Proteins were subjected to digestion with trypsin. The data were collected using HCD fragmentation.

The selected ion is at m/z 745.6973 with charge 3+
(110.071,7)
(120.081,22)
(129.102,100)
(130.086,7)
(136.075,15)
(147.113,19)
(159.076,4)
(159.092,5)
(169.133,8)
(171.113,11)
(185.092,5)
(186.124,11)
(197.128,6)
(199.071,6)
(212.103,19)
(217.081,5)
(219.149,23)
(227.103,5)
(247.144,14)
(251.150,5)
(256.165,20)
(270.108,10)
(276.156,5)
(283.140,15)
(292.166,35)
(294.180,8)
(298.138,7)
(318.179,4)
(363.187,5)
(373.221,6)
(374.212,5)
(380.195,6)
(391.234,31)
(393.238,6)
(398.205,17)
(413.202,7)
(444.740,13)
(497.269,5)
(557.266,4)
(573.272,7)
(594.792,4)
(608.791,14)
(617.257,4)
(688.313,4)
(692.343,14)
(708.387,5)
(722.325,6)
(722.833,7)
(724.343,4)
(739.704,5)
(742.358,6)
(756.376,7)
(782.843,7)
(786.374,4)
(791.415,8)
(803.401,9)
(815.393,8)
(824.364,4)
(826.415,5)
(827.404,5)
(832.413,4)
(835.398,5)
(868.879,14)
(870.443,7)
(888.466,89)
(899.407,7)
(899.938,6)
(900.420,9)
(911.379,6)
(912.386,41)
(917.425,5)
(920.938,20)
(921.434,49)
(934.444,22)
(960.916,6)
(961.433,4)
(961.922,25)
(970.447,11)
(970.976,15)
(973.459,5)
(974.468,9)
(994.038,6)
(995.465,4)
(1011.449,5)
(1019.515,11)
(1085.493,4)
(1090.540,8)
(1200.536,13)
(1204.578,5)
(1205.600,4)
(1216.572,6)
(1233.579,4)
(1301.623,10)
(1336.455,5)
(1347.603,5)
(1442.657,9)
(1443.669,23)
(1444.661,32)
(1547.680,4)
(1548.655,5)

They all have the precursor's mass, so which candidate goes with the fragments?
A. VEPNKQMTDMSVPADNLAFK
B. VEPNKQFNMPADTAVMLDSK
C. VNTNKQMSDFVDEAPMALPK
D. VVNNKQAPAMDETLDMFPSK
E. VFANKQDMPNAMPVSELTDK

Answer: E

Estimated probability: 0.99
Peak annotations:
- 147.113: y1
- 363.187: y3
- 692.343: y6
- 791.415: y7
- 888.466: y8
- 444.740: y8(2+)
- 1019.515: y9
- 1090.540: y10
- 1204.578: y11
- 1301.623: y12
- 1547.680: y14
- 247.144: b2
- 318.179: b3
- 803.401: b7
- 934.444: b8
- 573.272: b10(2+)
- 1216.572: b11
- 608.791: b11(2+)
- 1347.603: b12
- 1444.661: b13
- 722.833: b13(2+)
- 129.102: y1-18
- 130.086: y1-17
- 870.443: y8-18
- 786.374: b7-17
- 917.425: b8-17
- 219.149: a2
- 739.704: p-18(3+)
- 283.140: internal-PNA
- 413.202: internal-PVSE
- 120.081: imm. F